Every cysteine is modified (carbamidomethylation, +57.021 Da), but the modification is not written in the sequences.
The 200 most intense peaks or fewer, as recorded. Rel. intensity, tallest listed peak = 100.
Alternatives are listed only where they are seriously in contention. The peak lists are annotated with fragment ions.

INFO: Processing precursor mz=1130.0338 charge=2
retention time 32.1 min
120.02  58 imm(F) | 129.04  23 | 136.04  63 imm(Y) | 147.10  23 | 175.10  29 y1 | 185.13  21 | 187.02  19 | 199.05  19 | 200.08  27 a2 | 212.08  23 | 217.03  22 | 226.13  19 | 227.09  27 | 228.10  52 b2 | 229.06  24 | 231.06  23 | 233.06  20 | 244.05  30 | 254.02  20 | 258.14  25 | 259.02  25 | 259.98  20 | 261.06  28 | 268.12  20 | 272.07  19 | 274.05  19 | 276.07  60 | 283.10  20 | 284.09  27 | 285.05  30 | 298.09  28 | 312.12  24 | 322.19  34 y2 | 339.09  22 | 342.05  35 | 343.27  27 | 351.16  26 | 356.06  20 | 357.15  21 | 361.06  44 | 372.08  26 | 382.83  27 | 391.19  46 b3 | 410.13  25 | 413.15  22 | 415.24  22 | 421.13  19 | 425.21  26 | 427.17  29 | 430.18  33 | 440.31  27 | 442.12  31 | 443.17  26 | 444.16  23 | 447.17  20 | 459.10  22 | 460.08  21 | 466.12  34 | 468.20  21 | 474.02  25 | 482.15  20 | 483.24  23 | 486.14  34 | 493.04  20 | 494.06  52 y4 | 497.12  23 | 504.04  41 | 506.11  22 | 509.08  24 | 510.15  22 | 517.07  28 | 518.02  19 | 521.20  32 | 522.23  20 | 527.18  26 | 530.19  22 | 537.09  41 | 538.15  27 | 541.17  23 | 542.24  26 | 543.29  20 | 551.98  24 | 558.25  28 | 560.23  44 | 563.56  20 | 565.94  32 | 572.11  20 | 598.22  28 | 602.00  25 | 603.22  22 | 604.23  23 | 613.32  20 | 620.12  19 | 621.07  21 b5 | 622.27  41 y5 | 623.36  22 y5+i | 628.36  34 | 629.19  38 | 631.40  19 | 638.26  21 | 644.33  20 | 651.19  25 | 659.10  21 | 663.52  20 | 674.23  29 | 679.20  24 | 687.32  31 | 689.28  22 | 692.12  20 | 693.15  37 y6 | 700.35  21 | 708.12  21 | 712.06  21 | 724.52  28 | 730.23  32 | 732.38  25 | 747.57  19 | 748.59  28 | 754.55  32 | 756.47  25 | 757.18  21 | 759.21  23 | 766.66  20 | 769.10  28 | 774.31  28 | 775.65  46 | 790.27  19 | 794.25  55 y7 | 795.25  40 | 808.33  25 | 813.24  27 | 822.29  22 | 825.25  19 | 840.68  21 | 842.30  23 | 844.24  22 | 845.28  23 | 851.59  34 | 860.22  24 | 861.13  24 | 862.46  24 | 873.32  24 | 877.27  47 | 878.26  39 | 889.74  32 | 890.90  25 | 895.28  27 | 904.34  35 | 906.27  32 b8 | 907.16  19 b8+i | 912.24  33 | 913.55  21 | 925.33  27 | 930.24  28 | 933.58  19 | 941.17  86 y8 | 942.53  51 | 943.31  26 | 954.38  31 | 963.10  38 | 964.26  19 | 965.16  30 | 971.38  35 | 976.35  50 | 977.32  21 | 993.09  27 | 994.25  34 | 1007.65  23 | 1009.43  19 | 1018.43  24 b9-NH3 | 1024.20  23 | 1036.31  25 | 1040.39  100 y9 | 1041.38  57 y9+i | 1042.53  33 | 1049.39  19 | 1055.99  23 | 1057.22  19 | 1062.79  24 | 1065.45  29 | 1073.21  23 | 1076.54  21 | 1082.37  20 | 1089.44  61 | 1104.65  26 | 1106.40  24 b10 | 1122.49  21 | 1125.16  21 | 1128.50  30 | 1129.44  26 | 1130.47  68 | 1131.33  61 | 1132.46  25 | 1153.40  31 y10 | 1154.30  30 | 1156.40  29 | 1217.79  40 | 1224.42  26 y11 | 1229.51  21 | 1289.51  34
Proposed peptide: LNYTEDGLEAIVFTAQGDM[+15.9949]R
Certainty: 99%
Molecular formula: C97H151N25O35S; Precursor error: +0.2 ppm; Intensity explained: 16%; Cleavages seen: 14 of 19; From protein: Replication factor C subunit 2 (RfC4, P53034); Position in protein: 191-210; Taxon: Drosophila melanogaster

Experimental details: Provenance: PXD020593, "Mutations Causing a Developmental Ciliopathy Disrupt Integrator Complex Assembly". Species in the dataset: Drosophila melanogaster and Homo sapiens. Proteolysis: trypsin. The mass spectrometer used for acquisition was Orbitrap Fusion. Fragment masses are of low resolution, good to about 0.5 m/z.